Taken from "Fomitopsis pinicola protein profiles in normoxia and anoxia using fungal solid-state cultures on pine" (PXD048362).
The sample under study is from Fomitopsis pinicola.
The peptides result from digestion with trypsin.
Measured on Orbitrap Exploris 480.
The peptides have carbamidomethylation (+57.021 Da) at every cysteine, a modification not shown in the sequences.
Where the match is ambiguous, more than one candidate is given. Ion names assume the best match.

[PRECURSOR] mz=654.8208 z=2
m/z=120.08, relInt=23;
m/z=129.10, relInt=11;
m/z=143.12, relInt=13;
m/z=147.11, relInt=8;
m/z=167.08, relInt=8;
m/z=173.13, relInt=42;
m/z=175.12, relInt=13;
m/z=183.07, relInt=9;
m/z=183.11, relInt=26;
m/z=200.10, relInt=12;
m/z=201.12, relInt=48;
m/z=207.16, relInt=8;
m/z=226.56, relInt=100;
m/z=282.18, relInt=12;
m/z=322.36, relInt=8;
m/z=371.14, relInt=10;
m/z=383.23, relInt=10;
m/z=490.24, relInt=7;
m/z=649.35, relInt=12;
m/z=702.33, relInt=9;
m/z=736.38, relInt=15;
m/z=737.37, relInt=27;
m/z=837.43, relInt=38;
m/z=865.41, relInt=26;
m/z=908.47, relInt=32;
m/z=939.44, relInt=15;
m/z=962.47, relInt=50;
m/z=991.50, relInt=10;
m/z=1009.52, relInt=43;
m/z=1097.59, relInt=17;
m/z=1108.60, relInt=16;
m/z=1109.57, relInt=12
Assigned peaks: 175.12 = y1 | 737.37 = y6 | 865.41 = y7 | 962.47 = y8 | 200.10 = b2 | 183.07 = b2-NH3 | 702.33 = b6-NH3 | 120.08 = immonium F
Matches: {"QAFPQFAEQSR": 0.99}
Mods: none
Formula: C58H85N17O18
Theoretical neutral mass: 1307.6258 Da
Precursor mass error: +0.9 ppm
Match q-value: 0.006
Source protein: Ubiquitin carboxyl-terminal hydrolase (FOMPIDRAFT_1024471, S8FKS9)
Position in protein: 170-180
Measured neutral mass: 1307.627 Da
Residues whose order the peaks leave open: Q1-A2, F6-S10